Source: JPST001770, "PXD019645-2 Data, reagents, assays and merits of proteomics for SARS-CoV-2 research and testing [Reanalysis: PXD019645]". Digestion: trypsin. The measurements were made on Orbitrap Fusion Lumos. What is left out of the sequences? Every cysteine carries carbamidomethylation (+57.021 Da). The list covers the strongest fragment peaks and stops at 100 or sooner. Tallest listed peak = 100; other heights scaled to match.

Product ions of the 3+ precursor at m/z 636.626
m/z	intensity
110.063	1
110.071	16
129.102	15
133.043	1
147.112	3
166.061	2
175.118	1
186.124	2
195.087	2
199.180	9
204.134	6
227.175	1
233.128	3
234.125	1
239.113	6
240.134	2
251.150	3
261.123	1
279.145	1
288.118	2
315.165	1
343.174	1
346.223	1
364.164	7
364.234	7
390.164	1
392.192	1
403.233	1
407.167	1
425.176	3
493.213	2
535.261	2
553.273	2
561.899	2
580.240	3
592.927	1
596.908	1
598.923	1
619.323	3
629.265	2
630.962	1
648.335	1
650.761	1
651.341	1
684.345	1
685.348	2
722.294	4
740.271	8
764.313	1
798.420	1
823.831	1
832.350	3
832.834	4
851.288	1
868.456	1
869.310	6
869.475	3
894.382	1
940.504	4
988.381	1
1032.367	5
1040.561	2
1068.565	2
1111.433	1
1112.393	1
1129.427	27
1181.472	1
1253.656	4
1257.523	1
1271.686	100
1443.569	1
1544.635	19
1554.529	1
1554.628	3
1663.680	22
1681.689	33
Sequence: IIHTGEKPYECSECGK
Match probability: 99%
Formula: C80H126N22O28S2; Calculated monoisotopic mass: 1906.8553 Da; Share of listed intensity explained: 59%; Bond coverage: 13 of 15; Measured neutral mass: 1906.856 Da; Residues the ladder does not order: G5-E6
Labelled peaks: {"y14": 1681.689, "y9": 1129.427, "y14-H2O": 1663.680, "y13": 1544.635, "imm. H": 110.071, "y1-H2O": 129.102, "a2": 199.180, "y6": 740.271, "b3": 364.234, "y3": 364.164, "y2": 204.134, "y7": 869.310, "HT internal": 239.113, "y8": 1032.367, "y14-NH3(2+)": 832.834, "y12(2+)": 722.294, "y5": 580.240, "y14-H2O(2+)": 832.350, "y1": 147.112, "HTGE internal": 425.176, "IH internal": 251.150, "PY-CO internal": 233.128, "y10(2+)": 629.265, "y2-H2O": 186.124, "TGE internal": 288.118, "y4": 493.213, "GEK internal": 315.165, "b2": 227.175, "imm. C(cam)": 133.043, "b3-H2O": 346.223, "PYE internal": 390.164, "PY internal": 261.123, "y7-H2O": 851.288, "y10": 1257.523, "y9-NH3": 1112.393, "y13-NH3(2+)": 764.313, "y12": 1443.569, "b6": 651.341}